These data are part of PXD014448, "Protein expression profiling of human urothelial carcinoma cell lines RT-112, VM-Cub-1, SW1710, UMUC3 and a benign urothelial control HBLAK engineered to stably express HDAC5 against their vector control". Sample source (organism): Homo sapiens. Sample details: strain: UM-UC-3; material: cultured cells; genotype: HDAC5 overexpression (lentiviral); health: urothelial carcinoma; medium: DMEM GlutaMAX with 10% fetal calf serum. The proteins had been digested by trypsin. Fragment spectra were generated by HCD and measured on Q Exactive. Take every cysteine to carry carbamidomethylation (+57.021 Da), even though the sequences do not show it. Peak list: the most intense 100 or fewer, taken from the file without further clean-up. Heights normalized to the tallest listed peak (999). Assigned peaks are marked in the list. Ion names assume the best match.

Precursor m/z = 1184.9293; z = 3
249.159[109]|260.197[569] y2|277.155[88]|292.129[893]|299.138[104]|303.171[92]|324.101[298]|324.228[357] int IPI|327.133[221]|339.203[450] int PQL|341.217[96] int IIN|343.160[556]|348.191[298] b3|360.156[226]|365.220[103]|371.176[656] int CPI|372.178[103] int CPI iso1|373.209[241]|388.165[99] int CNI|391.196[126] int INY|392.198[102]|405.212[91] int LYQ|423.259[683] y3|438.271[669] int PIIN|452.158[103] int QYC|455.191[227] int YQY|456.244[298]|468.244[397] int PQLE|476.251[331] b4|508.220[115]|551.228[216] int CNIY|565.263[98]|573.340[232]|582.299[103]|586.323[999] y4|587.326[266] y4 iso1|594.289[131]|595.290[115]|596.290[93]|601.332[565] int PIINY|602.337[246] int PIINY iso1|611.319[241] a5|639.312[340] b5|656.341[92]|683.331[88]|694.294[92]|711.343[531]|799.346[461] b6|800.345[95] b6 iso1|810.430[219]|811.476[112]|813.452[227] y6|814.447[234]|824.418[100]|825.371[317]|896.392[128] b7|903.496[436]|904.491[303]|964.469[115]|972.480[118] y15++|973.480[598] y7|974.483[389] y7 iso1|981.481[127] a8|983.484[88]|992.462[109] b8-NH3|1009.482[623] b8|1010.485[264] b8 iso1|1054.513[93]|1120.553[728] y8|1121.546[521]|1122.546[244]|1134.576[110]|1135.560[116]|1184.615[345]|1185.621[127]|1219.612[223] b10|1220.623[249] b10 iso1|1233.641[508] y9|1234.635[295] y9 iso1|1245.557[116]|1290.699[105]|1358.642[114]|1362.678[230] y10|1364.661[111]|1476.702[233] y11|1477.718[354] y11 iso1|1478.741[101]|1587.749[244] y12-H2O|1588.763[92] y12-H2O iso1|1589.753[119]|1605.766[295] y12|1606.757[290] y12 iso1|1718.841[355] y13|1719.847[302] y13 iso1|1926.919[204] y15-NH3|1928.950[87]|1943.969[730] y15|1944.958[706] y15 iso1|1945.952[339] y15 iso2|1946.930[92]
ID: ALYQYCPIPIINYPQLENELFCNIYYLK [99%]
Explained intensity: 65% | Bonds covered: 19 of 27 | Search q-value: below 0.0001 | Stretches of unproven order: A1-Y3, P9-I10, I11-Y13, P14-Q15, N23-I24, L27-K28